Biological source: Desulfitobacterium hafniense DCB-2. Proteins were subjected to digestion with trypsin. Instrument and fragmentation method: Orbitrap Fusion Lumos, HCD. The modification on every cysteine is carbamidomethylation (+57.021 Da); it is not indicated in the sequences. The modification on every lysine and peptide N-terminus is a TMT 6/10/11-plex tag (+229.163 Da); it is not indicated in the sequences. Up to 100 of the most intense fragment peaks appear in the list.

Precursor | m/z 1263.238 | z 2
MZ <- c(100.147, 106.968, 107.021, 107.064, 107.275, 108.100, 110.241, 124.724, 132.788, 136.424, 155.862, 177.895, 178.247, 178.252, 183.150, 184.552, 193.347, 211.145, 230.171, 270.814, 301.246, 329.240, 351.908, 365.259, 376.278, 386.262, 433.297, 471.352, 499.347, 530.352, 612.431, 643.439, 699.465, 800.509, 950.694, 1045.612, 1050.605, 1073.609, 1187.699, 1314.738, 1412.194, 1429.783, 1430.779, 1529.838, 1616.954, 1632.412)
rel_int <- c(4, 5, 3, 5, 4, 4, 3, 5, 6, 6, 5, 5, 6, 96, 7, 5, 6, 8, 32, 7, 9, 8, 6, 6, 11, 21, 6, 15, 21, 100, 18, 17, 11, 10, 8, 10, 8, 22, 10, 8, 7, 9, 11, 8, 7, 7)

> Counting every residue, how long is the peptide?
21 residues long.

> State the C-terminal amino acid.
That is lysine (K).

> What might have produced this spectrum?
#1 VGILSTGSELQDVGSPLLPGK: very strong

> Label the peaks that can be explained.
183.15,int. PL-CO
211.15,int. PL
230.17,whole tag
301.25,a1
329.24,b1
376.28,y1
386.26,b2
433.30,y2
471.35,a3
499.35,b3
530.35,y3
612.43,b4
643.44,y4
699.47,b5
800.51,b6
1045.61,a9
1073.61,b9
1314.74,b11
1429.78,b12
1430.78,b12 13C

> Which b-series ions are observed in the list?
b1, b2, b3, b4, b5, b6, b9, b11 and b12.